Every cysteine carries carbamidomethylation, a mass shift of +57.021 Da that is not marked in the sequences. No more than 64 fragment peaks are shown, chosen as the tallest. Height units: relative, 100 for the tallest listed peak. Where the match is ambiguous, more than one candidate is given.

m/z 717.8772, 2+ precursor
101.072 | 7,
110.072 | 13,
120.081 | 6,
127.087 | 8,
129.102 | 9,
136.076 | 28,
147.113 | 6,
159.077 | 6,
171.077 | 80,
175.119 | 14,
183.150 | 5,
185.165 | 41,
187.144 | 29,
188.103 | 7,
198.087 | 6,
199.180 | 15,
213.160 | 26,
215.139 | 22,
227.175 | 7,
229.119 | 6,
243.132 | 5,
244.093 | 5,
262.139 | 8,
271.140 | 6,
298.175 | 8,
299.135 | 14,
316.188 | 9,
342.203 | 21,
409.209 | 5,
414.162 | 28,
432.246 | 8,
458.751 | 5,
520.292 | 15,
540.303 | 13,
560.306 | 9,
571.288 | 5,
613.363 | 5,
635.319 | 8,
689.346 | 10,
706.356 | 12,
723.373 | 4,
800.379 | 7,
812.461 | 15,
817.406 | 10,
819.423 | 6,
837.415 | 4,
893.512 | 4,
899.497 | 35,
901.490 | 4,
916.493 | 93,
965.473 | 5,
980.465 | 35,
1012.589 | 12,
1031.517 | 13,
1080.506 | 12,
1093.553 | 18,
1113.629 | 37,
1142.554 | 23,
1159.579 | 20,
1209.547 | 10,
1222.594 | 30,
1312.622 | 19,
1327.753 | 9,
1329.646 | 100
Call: LVELYQEQGIDK
How sure: tentative
Other possibilities: IVELYQEQGIDK, tentative
Observed mass: 1433.740 Da
Fragment assignments for the leading candidate: imm Q at 101.072; y1-H2O at 129.102; imm Y at 136.076; y1 at 147.113; a2 at 185.165; b2 at 213.160; y2 at 262.139; b3 at 342.203; y7²⁺ at 409.209; y4 at 432.246; y5 at 560.306; y6 at 689.346; y7-NH3 at 800.379; y7 at 817.406; y8 at 980.465; y9 at 1093.553; y10 at 1222.594

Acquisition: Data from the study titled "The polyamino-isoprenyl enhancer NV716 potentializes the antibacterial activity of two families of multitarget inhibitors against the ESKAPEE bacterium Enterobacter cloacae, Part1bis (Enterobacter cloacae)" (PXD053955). Sampled organism(s): Enterobacter cloacae. Sample details: strain: ATCC 23355; material: cell lysate; extract: streptavidin enrichment of click-labelled proteins. Digestion of the proteins employed trypsin. Acquisition was done on Q Exactive Plus. Fragment peaks have been charge-reduced to 1+ wherever their charge could be determined.